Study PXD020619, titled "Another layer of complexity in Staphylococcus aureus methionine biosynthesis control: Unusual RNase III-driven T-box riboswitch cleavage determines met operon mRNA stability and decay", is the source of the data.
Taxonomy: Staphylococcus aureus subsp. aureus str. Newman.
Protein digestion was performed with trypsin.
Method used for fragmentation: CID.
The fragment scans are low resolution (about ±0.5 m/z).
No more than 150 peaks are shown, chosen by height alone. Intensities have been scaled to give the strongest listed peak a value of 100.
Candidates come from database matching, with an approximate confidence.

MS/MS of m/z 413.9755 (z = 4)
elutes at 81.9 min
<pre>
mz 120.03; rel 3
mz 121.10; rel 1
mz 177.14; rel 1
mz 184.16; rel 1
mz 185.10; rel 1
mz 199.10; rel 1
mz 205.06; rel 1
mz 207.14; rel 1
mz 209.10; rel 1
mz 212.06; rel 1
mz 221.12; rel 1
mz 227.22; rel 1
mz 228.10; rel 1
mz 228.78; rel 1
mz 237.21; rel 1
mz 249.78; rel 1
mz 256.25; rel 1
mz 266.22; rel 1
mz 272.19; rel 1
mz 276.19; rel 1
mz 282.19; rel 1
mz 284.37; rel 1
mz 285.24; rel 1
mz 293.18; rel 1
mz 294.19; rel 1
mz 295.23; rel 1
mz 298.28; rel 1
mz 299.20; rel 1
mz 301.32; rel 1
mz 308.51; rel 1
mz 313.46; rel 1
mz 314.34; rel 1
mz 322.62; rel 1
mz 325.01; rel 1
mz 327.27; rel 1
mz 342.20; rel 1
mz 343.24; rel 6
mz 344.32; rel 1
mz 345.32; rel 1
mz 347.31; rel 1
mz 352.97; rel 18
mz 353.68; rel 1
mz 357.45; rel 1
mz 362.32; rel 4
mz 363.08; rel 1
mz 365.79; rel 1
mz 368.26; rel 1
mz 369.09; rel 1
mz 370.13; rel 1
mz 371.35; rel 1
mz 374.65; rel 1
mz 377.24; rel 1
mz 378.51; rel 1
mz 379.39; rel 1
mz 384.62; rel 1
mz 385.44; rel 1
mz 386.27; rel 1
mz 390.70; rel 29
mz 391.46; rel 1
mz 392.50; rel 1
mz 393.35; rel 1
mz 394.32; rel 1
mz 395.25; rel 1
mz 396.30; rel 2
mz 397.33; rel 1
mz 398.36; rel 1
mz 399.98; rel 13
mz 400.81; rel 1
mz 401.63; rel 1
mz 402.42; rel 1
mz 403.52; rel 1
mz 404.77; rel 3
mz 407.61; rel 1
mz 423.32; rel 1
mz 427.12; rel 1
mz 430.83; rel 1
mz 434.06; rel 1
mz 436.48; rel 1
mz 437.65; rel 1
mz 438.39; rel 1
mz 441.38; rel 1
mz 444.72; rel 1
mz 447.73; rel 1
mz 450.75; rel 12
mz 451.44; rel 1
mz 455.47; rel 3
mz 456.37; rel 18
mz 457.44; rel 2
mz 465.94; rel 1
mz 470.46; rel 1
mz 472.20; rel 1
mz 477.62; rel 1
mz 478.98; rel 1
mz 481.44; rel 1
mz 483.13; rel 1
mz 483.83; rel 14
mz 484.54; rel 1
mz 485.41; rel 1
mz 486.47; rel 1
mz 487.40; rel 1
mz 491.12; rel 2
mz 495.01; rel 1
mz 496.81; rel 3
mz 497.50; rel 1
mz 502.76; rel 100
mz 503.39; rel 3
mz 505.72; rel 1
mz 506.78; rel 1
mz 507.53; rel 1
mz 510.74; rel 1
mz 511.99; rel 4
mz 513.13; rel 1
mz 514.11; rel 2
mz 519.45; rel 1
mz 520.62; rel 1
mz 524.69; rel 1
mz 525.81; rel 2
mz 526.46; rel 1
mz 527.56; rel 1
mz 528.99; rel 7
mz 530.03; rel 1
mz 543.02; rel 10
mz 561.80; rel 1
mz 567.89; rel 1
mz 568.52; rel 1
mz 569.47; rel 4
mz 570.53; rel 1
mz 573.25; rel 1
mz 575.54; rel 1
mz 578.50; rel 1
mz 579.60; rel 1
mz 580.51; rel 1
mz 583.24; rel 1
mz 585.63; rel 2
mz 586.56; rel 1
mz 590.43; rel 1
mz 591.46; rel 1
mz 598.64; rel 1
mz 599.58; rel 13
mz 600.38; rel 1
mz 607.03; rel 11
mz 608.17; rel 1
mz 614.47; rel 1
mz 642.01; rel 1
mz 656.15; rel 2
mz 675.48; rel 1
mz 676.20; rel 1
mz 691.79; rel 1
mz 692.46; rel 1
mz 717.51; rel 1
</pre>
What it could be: {"NNIDKTFGLIFSQR": "fair, 75%"}
Precursor neutral mass: 1651.873 Da
Interpreted peaks:
390.70,y3
399.98,y10 3+
502.76,b9 2+